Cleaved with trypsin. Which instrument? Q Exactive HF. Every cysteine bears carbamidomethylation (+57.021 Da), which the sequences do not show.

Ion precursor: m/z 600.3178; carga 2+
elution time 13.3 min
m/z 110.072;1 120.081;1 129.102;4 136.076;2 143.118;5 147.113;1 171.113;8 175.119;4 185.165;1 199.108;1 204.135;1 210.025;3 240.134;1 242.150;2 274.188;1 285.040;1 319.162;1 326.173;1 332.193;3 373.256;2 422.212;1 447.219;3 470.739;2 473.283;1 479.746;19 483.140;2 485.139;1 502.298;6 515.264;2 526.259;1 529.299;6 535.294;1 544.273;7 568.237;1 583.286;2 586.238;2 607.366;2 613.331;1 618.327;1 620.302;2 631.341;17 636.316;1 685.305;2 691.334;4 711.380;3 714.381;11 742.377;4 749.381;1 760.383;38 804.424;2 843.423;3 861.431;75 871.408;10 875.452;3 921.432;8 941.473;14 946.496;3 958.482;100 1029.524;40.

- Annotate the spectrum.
  175.119 -> y1, 274.188 -> y2, 373.256 -> y3, 502.298 -> y4, 631.341 -> y5, 760.383 -> y6, 861.431 -> y7, 958.482 -> y8, 479.746 -> y8 2+, 1029.524 -> y9, 515.264 -> y9 2+, 171.113 -> b2, 242.150 -> b3, 613.331 -> y5-H2O, 742.377 -> y6-H2O, 843.423 -> y7-H2O, 422.212 -> y7-H2O 2+, 470.739 -> y8-H2O 2+, 143.118 -> a2, 199.108 -> PT internal, 586.238 -> PTEEE internal, 685.305 -> PTEEEV internal

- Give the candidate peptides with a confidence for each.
  AVAPTEEEVVR
Match confidence: 99%

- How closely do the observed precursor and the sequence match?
  We calculate m/z 600.3170, so the error is +1.4 ppm.